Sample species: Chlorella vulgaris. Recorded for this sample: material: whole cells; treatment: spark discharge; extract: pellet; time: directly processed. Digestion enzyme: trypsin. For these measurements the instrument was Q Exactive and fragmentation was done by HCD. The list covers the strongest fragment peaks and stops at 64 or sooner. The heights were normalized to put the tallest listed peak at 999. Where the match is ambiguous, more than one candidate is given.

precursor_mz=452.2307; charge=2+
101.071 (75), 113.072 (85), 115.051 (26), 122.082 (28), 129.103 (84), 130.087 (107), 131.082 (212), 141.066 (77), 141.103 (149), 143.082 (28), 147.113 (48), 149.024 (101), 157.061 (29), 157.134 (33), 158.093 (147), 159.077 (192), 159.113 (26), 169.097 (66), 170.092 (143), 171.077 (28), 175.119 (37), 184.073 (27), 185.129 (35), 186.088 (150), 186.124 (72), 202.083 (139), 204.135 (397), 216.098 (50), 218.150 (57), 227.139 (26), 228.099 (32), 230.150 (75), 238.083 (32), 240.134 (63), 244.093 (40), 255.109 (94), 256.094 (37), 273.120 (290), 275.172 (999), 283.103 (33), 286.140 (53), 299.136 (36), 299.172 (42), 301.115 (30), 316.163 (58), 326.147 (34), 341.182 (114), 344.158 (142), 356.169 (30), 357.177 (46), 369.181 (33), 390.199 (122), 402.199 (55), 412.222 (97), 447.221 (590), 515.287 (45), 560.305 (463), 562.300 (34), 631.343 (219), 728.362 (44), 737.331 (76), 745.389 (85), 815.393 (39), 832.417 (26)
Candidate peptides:
- ASNALGD[Carbamidomethyl]AK: 0.70
Peaks accounted for:
101.071 75 n/a
113.072 85 n/a
115.051 26 n/a
122.082 28 n/a
129.103 84 y1-H2O
130.087 107 y1-NH3
131.082 212 a2
141.066 77 b2-H2O
141.103 149 n/a
143.082 28 n/a
147.113 48 y1
149.024 101 n/a
157.061 29 n/a
157.134 33 internal AL-CO
158.093 147 internal NA-CO
159.077 192 b2
159.113 26 n/a
169.097 66 n/a
170.092 143 n/a
171.077 28 n/a
175.119 37 n/a
184.073 27 internal SN-H2O
185.129 35 internal AL
186.088 150 internal NA
186.124 72 n/a
202.083 139 internal SN
204.135 397 n/a
216.098 50 internal D[Carbamidomethyl]A-CO
218.150 57 y2
227.139 26 n/a
228.099 32 n/a
230.150 75 n/a
238.083 32 n/a
240.134 63 n/a
244.093 40 internal D[Carbamidomethyl]A
255.109 94 b3-H2O
256.094 37 b3-NH3
273.120 290 b3
275.172 999 n/a
283.103 33 n/a
286.140 53 n/a
299.136 36 n/a
299.172 42 internal NAL
301.115 30 internal GD[Carbamidomethyl]A
316.163 58 a4
326.147 34 b4-H2O
341.182 114 n/a
344.158 142 b4
356.169 30 n/a
357.177 46 n/a
369.181 33 n/a
390.199 122 y3
402.199 55 n/a
412.222 97 n/a
447.221 590 y4
515.287 45 n/a
560.305 463 y5
562.300 34 n/a
631.343 219 y6
728.362 44 y7-NH3
737.331 76 n/a
745.389 85 y7
815.393 39 y8-NH3
832.417 26 y8